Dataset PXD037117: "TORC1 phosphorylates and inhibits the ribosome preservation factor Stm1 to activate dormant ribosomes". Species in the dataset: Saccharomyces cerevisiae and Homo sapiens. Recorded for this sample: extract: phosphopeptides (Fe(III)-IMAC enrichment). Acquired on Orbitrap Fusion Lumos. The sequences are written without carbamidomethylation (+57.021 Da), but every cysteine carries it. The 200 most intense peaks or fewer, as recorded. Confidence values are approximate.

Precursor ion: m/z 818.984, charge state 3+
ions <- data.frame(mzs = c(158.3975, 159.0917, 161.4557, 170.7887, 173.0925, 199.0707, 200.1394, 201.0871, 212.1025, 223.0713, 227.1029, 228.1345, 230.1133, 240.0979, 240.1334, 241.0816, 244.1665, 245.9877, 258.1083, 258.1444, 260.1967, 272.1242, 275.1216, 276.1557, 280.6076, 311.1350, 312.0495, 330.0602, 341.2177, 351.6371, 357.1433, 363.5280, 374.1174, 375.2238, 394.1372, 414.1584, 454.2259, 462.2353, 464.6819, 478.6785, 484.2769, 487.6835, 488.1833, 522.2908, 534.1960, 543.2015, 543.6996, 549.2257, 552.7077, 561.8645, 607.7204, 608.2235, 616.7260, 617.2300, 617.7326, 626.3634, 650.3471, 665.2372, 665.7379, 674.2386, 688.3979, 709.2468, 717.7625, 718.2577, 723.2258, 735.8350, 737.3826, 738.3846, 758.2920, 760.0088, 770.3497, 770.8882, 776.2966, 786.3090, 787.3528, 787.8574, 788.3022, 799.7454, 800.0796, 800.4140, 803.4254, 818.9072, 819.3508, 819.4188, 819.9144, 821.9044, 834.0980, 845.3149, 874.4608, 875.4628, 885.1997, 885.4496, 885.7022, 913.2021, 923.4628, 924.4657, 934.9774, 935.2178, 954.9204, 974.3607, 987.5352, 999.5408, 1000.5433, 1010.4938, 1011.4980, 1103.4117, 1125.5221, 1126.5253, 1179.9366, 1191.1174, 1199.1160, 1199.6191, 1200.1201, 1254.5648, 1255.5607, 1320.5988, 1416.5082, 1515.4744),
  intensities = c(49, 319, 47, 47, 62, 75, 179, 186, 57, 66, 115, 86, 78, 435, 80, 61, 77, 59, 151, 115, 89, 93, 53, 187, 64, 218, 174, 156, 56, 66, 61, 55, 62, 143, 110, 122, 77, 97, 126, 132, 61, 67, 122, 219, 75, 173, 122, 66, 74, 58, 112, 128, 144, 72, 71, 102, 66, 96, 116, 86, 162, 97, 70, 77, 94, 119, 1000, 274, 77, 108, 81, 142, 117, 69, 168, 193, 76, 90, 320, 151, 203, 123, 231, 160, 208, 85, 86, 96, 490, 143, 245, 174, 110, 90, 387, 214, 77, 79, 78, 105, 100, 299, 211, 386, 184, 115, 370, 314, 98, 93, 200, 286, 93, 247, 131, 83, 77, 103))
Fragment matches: y2 +EK 276.1557, y3 +V 375.2238, y4 +F 522.2908, y5 +Q 650.3471, y6 +S 737.3826, y7 +W 923.4628, y7^2 462.2353, y8 +S 1010.4938, y9 +D 1125.5221, y10 +E 1254.5648, b2 +EQ 258.1083, b6 776.2966, b11^2 723.2258, y2-H2O 258.1444, b2-H2O 240.0979, b2-NH3 241.0816, b6-H2O 758.2920, b7-H3PO4 845.3149, b8-H3PO4 974.3607, b8-H3PO4^2 487.6835, b9-H3PO4 1103.4117, b10-H3PO4^2 616.7260, b11-H3PO4^2 674.2386, b12-H3PO4^2 717.7625, a2 230.1133, int(HH) 275.1216, int(EED) 374.1174, imm W 159.0917, b10-H3PO4^2 13C 617.2300, b10-H3PO4^2 13C2 617.7326, b12-H3PO4^2 13C 718.2577, y6 13C 738.3846, y7 13C 924.4657, y8 13C 1011.4980, y9 13C 1126.5253, y10 13C 1255.5607
Rank 1: EQHHEDS[Phospho]EEEDSWSQFVEK
Conf.: confident, 99%
Modified residues: phosphorylation on S7 | Chemical formula: C100H140N27O44P | Intensity explained: 40% | Cleavages seen: 11 of 18 | Neutral mass: 2453.930 Da | Stretches of unproven order: E1-Q2, H3-D6, S7-E9, E18-K19